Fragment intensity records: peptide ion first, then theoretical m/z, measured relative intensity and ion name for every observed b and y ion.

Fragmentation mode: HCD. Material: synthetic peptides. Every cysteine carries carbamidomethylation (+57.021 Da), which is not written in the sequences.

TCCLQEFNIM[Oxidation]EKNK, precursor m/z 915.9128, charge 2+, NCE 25
261.16	50	y2
262.09	55	b2
389.25	47	y3
422.12	84	b3
518.29	18	y4
535.20	41	b4
663.26	34	b5
665.33	54	y5
778.41	16	y6
785.37	100	y12 2+
792.30	41	b6
842.86	18	b13 2+
865.39	42	y13 2+
892.46	54	y7
939.37	18	b7
1039.52	74	y8
1166.50	38	b9
1168.57	84	y9
1296.63	66	y10
1409.71	28	y11
1569.74	18	y12

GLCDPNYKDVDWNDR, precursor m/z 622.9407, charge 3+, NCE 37
171.11	28	b2
175.12	49	y1
290.15	9	y2
331.14	4	b3
404.19	21	y3
524.25	15	y8 2+
590.27	100	y4
605.78	8	y9 2+
662.80	10	y10 2+
705.30	46	y5
711.33	58	y11 2+
768.84	1	y12 2+
804.36	51	y6
848.85	6	y13 2+
919.39	96	y7
1047.49	52	y8
1210.55	34	y9
1324.59	11	y10
1421.64	11	y11

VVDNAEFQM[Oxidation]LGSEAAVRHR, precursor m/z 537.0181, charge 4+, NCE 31
175.12	13	y1
199.14	15	b2
312.18	2	y2
314.17	4	b3
355.21	7	y6 2+
365.87	1	y10 3+
414.88	2	y11 3+
419.74	2	y7 2+
428.21	2	b4
457.57	2	y12 3+
463.25	11	y8 2+
491.76	100	y9 2+
499.25	8	b5
506.59	4	y13 3+
548.30	64	y10 2+
573.29	1	y15 3+
621.82	44	y11 2+
628.29	14	b6
682.67	1	y18 3+
685.85	14	y12 2+
709.42	1	y6
759.39	14	y13 2+
775.36	2	b7
823.91	7	y14 2+
859.43	4	y15 2+
903.42	3	b8
916.45	1	y16 2+
973.96	1	y17 2+
1050.46	1	b9

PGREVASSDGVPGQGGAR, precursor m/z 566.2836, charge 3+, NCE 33
155.08	4	b2
175.12	3	y1
270.15	2	b5 2+
303.18	1	y3
305.67	1	b6 2+
321.67	54	y7 2+
349.19	1	b7 2+
360.20	7	y4
392.70	1	b8 2+
450.21	8	b9 2+
478.73	18	b10 2+
488.26	5	y5
528.26	4	b11 2+
539.29	2	b5
545.28	16	y6
610.33	5	b6
642.33	100	y7
697.36	3	b7
741.40	3	y8
784.39	1	b8
798.42	2	y9
899.42	6	b9
956.44	38	b10
1055.51	15	b11

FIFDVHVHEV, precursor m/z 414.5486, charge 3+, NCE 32
118.09	24	y1
247.13	4	y2
261.16	24	b2
310.66	35	y5 2+
360.20	33	y6 2+
384.19	100	y3
417.71	11	y7 2+
483.26	31	y4
491.24	33	y8 2+
547.79	4	y9 2+
620.32	57	y5
719.38	26	y6
834.41	32	y7
981.48	16	y8